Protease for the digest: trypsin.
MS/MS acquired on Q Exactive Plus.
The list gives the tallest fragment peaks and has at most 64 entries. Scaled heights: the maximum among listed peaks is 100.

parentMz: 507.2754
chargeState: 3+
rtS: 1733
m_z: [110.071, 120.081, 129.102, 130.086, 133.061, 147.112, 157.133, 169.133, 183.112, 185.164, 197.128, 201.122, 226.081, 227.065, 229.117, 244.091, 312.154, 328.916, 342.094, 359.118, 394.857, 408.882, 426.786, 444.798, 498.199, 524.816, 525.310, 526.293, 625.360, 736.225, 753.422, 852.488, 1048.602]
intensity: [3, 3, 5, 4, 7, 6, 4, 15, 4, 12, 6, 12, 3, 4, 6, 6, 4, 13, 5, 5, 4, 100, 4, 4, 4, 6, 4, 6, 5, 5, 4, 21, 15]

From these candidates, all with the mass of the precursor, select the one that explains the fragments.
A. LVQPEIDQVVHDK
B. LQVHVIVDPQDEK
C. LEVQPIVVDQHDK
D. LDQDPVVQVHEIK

D, that is, LDQDPVVQVHEIK. The number of matched b and y ions is 1 for A, 1 for B, 1 for C and 8 for D.

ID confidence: 99%
Ion assignments: imm. H = 110.071; y1-18 = 129.102; y1-17 = 130.086; y1 = 147.112; a2 = 201.122; b2 = 229.117; int DPV = 312.154; int DQD = 359.118; y9^2 = 524.816; y4 = 526.293; y5 = 625.360; y6 = 753.422; y7 = 852.488; y9 = 1048.602